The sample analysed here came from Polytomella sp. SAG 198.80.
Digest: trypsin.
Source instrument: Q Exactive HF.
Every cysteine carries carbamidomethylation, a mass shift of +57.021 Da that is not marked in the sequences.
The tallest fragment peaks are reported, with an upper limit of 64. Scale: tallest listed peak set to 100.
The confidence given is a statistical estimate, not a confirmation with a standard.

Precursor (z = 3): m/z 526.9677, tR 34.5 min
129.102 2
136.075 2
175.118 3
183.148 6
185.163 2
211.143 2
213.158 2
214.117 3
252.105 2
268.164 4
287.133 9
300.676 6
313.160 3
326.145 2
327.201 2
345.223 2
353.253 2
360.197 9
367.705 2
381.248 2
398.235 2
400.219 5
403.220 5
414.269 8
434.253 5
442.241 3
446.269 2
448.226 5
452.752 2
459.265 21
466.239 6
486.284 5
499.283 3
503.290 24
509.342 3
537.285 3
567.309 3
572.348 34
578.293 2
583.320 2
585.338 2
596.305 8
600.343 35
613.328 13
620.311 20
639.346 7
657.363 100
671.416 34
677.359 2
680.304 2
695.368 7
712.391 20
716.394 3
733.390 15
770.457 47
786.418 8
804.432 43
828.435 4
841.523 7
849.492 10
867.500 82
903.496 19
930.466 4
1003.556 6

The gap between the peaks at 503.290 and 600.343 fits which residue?
It works out to 97.053, which fits proline (P) (residue mass 97.053).

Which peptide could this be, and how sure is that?
TGQIVNVPIGPGTLGR [confident, 99%]

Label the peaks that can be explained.
175.118 y1
183.148 int. PI-CO
185.163 int. IV-CO
211.143 int. PI
213.158 int. IV
214.117 int. VN
268.164 int. PIG
287.133 b3
300.676 y6++
327.201 int. IVN
345.223 y3
398.235 int. GQIV
400.219 b4
434.253 y9++
446.269 y4
499.283 b5
503.290 y5
583.320 y6-NH3
596.305 b6-NH3
600.343 y6
613.328 b6
639.346 y7-H2O
657.363 y7
695.368 b7-NH3
712.391 b7
849.492 y9-H2O
867.500 y9